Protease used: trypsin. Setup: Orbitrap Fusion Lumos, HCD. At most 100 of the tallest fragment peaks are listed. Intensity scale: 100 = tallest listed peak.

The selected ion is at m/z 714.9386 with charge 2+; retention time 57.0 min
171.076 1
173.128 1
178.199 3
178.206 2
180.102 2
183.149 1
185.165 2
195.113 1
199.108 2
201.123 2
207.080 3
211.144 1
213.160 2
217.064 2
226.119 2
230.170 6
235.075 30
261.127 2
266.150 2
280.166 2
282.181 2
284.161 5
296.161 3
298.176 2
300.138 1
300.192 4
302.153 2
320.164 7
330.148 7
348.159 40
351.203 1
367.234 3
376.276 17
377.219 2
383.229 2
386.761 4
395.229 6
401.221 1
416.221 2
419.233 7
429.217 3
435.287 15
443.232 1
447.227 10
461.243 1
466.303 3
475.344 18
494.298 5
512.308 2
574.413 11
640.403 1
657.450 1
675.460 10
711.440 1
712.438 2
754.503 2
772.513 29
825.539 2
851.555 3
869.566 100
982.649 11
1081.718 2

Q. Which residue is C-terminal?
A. Lysine, written K.

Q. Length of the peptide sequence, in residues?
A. Its length is 11 residues.

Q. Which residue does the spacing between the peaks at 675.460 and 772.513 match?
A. Gap 97.053: proline (P), residue mass 97.053.

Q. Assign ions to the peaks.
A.
y6+: 869.566
b3+: 348.159
b2+: 235.075
y5+: 772.513
y2+: 475.344
y1+: 376.276
y6++: 435.287
y7+: 982.649
y3+: 574.413
y4+: 675.460
b4+: 447.227
b3-H2O+: 330.148
a4+: 419.233
a3+: 320.164
PPTV internal: 395.229
cleaved tag: 230.170
PPTVV internal: 494.298
b3-CH4SO+: 284.161
SLV internal: 300.192
y5++: 386.761
y6-H2O+: 851.555
b4-H2O+: 429.217
a2+: 207.080
PPT internal: 296.161
SL internal: 201.123
b4-CH4SO+: 383.229
b2-H2O+: 217.064
PT internal: 199.108
y8+: 1081.718
PTV internal: 298.176
PTV-H2O internal: 280.166
LV internal: 213.160
y5-H2O+: 754.503
LV-CO internal: 185.165
SLV-H2O internal: 282.181
b2-CH4SO+: 171.076
y4-H2O+: 657.450
SL-CO internal: 173.128
LP-CO internal: 183.149
PP internal: 195.113
LP internal: 211.144

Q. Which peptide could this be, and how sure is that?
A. M[+15.9949]SLVLPPTVVK[+229.1629] [0.99]

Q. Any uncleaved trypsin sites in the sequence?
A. None.

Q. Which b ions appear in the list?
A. b2, b3 and b4.